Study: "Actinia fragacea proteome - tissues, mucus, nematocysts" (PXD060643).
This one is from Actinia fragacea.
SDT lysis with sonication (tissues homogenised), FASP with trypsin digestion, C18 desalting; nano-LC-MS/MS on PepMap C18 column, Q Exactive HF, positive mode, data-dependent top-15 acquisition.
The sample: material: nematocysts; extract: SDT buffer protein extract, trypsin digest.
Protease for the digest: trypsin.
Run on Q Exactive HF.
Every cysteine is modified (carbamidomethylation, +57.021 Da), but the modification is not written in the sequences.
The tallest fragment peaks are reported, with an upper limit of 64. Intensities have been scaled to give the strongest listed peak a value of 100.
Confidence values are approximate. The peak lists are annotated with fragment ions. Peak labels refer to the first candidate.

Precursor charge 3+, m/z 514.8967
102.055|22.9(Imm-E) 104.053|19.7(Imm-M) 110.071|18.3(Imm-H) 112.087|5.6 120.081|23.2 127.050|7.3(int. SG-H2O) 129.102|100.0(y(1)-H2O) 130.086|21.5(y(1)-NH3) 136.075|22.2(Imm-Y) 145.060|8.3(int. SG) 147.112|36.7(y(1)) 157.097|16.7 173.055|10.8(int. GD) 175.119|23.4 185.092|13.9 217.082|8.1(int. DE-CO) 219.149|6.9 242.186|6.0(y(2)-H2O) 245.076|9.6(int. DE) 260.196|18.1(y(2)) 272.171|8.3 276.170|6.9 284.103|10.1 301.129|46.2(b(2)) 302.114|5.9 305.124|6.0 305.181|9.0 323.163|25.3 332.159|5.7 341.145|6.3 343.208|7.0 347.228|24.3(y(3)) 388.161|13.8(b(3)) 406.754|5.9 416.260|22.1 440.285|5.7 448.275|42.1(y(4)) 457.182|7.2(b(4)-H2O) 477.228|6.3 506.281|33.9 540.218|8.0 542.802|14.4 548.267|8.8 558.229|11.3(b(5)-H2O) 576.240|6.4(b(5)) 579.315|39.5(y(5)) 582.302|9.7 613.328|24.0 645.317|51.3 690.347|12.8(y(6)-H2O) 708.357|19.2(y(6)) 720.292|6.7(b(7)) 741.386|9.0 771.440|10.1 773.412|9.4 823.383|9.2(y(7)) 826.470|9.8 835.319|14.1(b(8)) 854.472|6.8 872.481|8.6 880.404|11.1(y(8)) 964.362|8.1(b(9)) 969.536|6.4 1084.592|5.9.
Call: YHSSTSGDEMTSLK
Confidence: 99%
Modifications: none
Error: +1.0 ppm
Intensity explained: 57%
Backbone bonds with an ion: 11 of 13
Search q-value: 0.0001
Looks chimeric with: SPFKPTIKPAGDASK, charge 3, m/z 515.29; its peaks: b(2) 185.092, y(3) 305.181, b(3) 332.159, y(5) 477.228, y(6) 548.267, y(7) 645.317, b(7) 771.440, y(8) 773.412, y(11) 1084.592